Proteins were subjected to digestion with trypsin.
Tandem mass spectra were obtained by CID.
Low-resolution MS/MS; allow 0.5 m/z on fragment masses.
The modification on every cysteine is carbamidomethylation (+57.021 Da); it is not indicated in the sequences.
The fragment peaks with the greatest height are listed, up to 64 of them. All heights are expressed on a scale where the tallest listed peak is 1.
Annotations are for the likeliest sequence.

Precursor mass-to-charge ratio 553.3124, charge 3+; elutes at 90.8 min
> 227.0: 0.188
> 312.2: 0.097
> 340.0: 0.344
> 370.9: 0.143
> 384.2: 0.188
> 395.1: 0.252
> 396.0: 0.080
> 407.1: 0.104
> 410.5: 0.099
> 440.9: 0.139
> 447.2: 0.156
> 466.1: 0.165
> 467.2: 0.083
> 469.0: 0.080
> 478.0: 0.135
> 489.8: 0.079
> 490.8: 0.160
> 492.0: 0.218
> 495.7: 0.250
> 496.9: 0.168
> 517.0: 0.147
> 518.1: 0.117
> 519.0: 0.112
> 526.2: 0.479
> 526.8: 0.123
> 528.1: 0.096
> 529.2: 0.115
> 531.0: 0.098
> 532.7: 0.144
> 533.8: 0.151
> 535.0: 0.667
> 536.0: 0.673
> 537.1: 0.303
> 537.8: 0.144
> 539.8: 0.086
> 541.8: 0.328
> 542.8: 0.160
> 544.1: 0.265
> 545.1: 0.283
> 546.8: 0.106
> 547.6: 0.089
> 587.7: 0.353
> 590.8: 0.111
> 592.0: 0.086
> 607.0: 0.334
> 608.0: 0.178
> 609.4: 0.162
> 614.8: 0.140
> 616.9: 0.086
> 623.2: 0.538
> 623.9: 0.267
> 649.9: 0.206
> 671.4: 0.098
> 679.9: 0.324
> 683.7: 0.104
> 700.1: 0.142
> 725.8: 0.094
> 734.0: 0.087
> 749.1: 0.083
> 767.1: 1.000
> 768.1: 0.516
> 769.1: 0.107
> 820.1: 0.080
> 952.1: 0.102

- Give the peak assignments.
  407.1: y3 +M(ox)IK
607.0: y5 +EA
495.7: y9++
587.7: y11++ +AL
623.2: y12++ +A
679.9: y13++ +I
384.2: b8++
526.2: b11++ +ANV
590.8: b12++ +E
700.1: b14++ +AM(ox)
608.0: y5 isotope

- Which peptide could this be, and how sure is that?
  EAVIAALVANVEAM(ox)IK, very strong

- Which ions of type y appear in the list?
  y3, y5, y9, y11, y12 and y13.